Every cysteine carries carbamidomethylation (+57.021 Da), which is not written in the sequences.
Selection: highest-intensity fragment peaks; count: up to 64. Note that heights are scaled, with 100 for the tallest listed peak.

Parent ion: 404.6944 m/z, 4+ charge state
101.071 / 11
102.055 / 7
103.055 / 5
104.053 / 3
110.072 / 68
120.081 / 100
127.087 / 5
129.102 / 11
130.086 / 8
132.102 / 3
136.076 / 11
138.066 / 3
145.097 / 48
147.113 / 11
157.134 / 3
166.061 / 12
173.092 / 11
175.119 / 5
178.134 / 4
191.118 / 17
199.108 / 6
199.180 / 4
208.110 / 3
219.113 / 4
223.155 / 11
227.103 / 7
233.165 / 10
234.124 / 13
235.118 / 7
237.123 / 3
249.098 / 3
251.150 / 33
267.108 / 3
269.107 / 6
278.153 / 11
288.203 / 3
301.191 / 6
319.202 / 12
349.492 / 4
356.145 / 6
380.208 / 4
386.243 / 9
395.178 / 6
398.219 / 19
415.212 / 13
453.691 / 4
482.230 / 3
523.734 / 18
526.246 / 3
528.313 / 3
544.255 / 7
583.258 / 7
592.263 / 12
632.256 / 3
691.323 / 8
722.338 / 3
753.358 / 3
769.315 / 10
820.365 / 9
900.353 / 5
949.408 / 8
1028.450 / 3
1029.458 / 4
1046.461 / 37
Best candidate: TAFLHPEEFEHMK (99%)
Chemical formula: C74H106N18O21S; Theoretical neutral mass: 1614.7501 Da; Explained intensity: 79%; Protein's organism: Homo sapiens; Precursor neutral mass: 1614.748 Da; Order not shown by the fragments: T1-A2, F3-L4
Peak labels:
* 102.055 = E immonium
* 104.053 = M immonium
* 110.072 = H immonium
* 120.081 = F immonium
* 129.102 = y1-H2O
* 130.086 = y1-NH3
* 145.097 = a2
* 147.113 = y1
* 173.092 = b2
* 191.118 = int(AF-CO)
* 199.108 = int(PE-CO)
* 208.110 = y3^2
* 219.113 = int(AF)
* 223.155 = int(LH-CO)
* 227.103 = int(PE)
* 235.118 = int(HP)
* 249.098 = int(EH-H2O)
* 251.150 = int(LH)
* 267.108 = int(EH)
* 269.107 = int(HM)
* 278.153 = y2
* 349.492 = y8^3
* 356.145 = int(PEE)
* 395.178 = y9^3
* 398.219 = int(FLH)
* 415.212 = y3
* 523.734 = y8^2
* 526.246 = y4-H2O
* 544.255 = y4
* 583.258 = y9-H2O^2
* 592.263 = y9^2
* 632.256 = int(PEEFE)
* 691.323 = y5
* 722.338 = y11^2
* 769.315 = int(PEEFEH)
* 820.365 = y6
* 949.408 = y7
* 1028.450 = y8-H2O
* 1029.458 = y8-H2O isotope
* 1046.461 = y8

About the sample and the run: The sample material stems from Homo sapiens. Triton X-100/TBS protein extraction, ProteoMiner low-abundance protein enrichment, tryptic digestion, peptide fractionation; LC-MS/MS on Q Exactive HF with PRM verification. The sample: material: bladder tissue; method: LC-MS/MS, Q Exactive HF. Fragmentation was carried out by HCD.